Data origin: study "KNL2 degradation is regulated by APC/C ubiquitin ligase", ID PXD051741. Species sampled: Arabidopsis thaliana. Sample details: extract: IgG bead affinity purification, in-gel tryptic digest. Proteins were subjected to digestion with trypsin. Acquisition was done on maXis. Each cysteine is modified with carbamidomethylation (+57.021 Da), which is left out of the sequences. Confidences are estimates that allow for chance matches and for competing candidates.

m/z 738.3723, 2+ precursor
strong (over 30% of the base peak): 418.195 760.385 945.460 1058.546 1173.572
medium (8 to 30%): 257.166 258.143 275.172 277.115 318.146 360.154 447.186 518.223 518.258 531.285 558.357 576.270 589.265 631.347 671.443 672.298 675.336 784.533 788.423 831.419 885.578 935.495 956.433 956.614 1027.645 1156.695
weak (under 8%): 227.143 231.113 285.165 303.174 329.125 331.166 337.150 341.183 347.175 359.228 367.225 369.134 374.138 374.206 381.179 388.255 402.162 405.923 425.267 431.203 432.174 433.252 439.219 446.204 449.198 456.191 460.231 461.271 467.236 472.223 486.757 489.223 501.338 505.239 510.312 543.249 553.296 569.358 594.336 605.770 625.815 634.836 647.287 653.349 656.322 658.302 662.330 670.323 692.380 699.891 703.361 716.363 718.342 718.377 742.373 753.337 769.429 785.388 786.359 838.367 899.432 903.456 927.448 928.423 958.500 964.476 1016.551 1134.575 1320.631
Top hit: [+42.0106]-LFDINAELVEDR (confidence 0.90)
Chemical formula: C65H102N16O23
Monoisotopic mass: 1474.7304 Da
Precursor error: -0.2 ppm
Intensity explained: 38%
Backbone bonds with an ion: 8 of 11
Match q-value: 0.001
Order not fixed by the main ion series: V9-R12
Explained peaks: 518.258 = y4 | 631.347 = y5 | 760.385 = y6 | 831.419 = y7 | 945.460 = y8 | 1058.546 = y9 | 1173.572 = y10 | 1320.631 = y11 | 303.174 = b2 | 418.195 = b3 | 531.285 = b4 | 716.363 = b6 | 958.500 = b8 | 402.162 = y3-NH3 | 742.373 = y6-H2O | 927.448 = y8-H2O | 928.423 = y8-NH3 | 275.172 = a2